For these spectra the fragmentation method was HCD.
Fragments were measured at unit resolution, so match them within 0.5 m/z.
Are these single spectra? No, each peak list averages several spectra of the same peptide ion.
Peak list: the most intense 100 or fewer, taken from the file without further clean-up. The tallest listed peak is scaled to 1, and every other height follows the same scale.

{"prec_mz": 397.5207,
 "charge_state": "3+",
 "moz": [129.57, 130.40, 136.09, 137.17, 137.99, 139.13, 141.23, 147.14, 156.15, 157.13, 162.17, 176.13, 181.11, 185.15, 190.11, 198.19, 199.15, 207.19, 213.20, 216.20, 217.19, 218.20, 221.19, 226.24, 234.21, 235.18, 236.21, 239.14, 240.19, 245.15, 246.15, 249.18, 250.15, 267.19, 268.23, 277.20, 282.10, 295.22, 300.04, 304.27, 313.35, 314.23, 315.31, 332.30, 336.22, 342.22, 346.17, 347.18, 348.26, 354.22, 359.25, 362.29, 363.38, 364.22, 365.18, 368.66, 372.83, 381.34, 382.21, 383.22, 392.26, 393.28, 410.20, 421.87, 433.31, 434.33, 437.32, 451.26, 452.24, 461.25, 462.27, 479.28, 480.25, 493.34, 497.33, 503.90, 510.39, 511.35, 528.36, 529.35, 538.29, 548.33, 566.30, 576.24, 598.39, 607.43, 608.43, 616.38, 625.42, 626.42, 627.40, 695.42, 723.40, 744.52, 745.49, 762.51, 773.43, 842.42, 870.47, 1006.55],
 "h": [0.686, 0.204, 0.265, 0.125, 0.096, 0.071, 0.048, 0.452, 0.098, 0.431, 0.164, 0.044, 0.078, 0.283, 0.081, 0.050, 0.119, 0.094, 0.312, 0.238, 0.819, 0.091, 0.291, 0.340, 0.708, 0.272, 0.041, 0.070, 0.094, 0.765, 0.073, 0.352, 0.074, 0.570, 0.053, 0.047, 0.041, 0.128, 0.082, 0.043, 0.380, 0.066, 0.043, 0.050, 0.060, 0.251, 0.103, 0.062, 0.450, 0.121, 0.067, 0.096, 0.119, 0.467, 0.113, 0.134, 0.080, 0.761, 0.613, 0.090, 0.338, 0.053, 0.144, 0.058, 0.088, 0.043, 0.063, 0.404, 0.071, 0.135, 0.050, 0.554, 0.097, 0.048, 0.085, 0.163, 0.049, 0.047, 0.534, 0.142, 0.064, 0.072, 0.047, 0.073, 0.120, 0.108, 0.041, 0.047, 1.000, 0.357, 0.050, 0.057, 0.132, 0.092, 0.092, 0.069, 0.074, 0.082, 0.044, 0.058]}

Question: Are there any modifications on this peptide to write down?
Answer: None.

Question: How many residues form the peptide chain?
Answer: The peptide has 10 residues.

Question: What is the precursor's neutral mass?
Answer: Using (m/z − 1.00728) × 3, the mass is 1189.540 Da.

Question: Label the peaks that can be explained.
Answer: 147.14 [y1]; 234.21 [y2]; 381.34 [y3]; 528.36 [y4]; 625.42 [y5]; 313.35 [y5^2]; 762.51 [y6]; 1006.55 [y8]; 503.90 [y8^2]; 368.66 [y9^3]; 185.15 [b2]; 300.04 [b3]; 566.30 [b5]; 332.30 [b6^2]; 479.28 [b8^2]; 216.20 [y2-18]; 217.19 [y2-17]; 510.39 [y4-18]; 607.43 [y5-18]; 372.83 [y6-18^2]; 157.13 [a2]; 529.35 [y4 isotope]; 608.43 [y5-18 isotope]; 626.42 [y5 isotope]

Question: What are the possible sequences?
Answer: SPDEHPFFSK (confidence 0.99)

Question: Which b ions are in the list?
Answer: b2, b3, b5, b6 and b8.

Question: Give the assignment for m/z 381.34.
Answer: The peak at m/z 381.34 comes from y3, that is, the last 3 residues (FSK), charge 1+.

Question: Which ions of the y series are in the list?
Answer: y1, y2, y3, y4, y5, y6, y8 and y9.